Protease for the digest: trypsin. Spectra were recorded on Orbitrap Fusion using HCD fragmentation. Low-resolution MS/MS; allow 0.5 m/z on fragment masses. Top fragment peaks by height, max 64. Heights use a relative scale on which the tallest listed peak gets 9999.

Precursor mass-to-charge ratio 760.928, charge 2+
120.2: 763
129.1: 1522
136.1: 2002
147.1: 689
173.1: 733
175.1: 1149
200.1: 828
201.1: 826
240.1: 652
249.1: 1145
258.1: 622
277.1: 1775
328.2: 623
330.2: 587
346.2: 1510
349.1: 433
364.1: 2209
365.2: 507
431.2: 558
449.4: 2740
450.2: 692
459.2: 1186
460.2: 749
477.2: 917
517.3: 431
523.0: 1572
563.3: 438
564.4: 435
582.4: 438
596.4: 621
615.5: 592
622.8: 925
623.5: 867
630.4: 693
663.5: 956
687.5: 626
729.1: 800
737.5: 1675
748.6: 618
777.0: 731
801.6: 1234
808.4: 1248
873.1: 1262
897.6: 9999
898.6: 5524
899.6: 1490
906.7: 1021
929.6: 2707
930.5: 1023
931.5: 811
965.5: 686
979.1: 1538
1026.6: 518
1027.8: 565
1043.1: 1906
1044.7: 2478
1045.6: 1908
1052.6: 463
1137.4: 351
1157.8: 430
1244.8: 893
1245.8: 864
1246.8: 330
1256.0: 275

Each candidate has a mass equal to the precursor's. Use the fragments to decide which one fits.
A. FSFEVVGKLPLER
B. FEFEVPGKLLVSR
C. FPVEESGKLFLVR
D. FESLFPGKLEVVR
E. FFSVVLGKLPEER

D fits best. Count the b and y ions that match: 2 for A, 6 for B, 3 for C, 14 for D and 2 for E.

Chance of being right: 99%
Assignments:
- 175.1: y1
- 615.5: y5
- 897.6: y8
- 1044.7: y9
- 523.0: y9 2+
- 1157.8: y10
- 1244.8: y11
- 622.8: y11 2+
- 687.5: y12 2+
- 277.1: b2
- 364.1: b3
- 477.2: b4
- 1026.6: y9-H2O
- 346.2: b3-H2O
- 459.2: b4-H2O
- 249.1: a2
- 596.4: a5
- 449.4: y8 2+ or a4
- 365.2: b3 iso1
- 898.6: y8 iso1
- 1045.6: y9 iso1
- 1245.8: y11 iso1